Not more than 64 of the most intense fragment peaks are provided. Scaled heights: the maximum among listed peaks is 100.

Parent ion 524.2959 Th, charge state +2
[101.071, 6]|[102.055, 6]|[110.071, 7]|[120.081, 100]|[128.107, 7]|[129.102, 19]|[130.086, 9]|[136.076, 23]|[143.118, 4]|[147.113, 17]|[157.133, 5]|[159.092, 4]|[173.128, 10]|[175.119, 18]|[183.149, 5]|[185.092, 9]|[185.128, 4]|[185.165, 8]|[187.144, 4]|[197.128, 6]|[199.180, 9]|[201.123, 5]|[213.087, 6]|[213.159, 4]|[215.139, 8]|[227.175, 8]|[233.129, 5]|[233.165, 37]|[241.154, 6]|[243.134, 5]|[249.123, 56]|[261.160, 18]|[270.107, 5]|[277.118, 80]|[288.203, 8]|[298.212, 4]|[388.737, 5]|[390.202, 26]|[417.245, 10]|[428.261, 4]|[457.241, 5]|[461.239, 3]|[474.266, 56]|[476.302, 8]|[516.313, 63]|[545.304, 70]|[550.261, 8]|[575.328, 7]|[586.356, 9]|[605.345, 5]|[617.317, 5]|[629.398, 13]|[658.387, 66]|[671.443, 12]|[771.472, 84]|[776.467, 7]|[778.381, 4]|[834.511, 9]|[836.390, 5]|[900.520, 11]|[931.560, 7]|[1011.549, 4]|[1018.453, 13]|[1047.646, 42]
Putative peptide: FELLAPTTR
Confidence: near certain, 99%
Modified residues: none; Monoisotopic mass: 1046.5760 Da; Cleavages seen: 6 of 8; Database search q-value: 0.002; Precursor neutral mass: 1046.577 Da; Order not fixed by the main ion series: P6-T8
Assignments:
| m/z | ion |
|---|---|
| 102.055 | immonium E |
| 120.081 | immonium F |
| 157.133 | internal-LA-CO |
| 175.119 | y1 |
| 185.128 | internal-LA |
| 199.180 | internal-LL-CO |
| 215.139 | internal-EL-CO |
| 227.175 | internal-LL |
| 243.134 | internal-EL |
| 249.123 | a2 |
| 277.118 | b2 |
| 298.212 | internal-LLA |
| 390.202 | b3 |
| 457.241 | y4-NH3 |
| 474.266 | y4 |
| 545.304 | y5 |
| 658.387 | y6 |
| 771.472 | y7 |
| 900.520 | y8 |

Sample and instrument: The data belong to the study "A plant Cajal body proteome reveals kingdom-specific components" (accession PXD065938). The biological material was derived from Nicotiana benthamiana. Cleavage enzyme: trypsin. Processing: isotope clusters collapsed and converted to charge 1; other peaks left as measured.